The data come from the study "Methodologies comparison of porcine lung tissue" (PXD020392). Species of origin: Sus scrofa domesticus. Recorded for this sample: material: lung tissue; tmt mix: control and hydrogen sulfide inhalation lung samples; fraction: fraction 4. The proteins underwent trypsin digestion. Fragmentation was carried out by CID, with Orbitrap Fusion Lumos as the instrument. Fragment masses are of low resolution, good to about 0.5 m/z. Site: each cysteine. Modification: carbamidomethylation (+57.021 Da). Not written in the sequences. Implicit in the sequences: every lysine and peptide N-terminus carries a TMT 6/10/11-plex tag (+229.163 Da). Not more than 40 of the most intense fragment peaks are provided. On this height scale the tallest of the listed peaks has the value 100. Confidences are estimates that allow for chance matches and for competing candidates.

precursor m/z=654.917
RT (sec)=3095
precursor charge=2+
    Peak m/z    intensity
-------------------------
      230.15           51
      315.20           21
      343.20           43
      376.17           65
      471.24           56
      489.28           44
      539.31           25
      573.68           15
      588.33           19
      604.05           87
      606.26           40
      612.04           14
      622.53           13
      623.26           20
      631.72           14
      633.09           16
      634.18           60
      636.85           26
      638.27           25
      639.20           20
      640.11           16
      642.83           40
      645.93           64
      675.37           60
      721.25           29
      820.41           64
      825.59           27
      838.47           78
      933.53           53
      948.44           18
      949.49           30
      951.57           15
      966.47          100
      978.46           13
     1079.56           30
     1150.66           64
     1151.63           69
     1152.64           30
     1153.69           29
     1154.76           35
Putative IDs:
  IQYSVIK [very strong, 99%]
Modifications: only the fixed ones
Chemical formula: C56[13C]8H107N11[15N]2O15
Theoretical neutral mass: 1307.8219 Da
Backbone bonds with an ion: 6 of 6
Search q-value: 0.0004
Residues whose order the peaks leave open: none
Fragment annotation:
| m/z | ion |
|---|---|
| 315.20 | a1 |
| 343.20 | b1 |
| 376.17 | y1 |
| 471.24 | b2 |
| 489.28 | y2 |
| 588.33 | y3 |
| 606.26 | a3 |
| 634.18 | b3 |
| 645.93 | precursor-H2O(2+) |
| 675.37 | y4 |
| 721.25 | b4 |
| 820.41 | b5 |
| 838.47 | y5 |
| 933.53 | b6 |
| 948.44 | y6-H2O |
| 966.47 | y6 |